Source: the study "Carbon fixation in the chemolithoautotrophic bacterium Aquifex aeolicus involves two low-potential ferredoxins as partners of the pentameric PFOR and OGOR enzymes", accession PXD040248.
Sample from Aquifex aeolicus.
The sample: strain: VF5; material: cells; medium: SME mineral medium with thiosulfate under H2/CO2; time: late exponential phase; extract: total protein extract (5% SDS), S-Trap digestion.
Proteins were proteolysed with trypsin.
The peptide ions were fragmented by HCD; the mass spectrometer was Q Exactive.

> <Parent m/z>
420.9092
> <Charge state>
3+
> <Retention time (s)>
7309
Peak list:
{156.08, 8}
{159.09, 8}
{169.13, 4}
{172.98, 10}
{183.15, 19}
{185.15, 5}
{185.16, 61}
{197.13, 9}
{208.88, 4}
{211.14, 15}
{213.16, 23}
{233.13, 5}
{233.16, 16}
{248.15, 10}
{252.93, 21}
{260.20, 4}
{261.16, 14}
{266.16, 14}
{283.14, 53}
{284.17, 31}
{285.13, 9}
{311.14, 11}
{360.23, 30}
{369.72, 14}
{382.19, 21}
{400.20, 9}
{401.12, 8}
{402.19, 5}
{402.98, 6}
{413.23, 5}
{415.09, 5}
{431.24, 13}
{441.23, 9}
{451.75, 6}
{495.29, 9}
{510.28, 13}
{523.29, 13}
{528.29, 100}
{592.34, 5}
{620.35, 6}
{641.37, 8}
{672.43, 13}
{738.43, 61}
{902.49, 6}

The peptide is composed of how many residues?
Length: 10 residues.

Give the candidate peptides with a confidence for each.
VIFYPLPFHK
Posterior probability: 0.99
Next best: none close

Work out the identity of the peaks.
528.29 = y4, 185.16 = a2, 738.43 = y6, 283.14 = int(FY-CO), 284.17 = y2, 360.23 = b3, 213.16 = b2, 382.19 = int(PFH), 183.15 = int(PL-CO), 233.16 = int(IF-CO), 211.14 = int(PL), 369.72 = y6++, 266.16 = y2-H2O, 261.16 = int(IF), 523.29 = b4, 510.28 = y4-H2O, 431.24 = y3, 311.14 = int(FY), 495.29 = a4, 285.13 = int(FH), 641.37 = y5, 620.35 = b5, 413.23 = y3-H2O

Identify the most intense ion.
The signal at m/z 528.29 corresponds to y4, namely the last 4 residues (PFHK), charge 1+.

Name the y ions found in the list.
y2, y3, y4, y5 and y6.

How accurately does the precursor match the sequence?
A theoretical m/z of 420.9095 puts the error at -0.7 ppm.

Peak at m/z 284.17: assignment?
mz=284.17; ion=y2; description=the last 2 residues (HK), charge 1+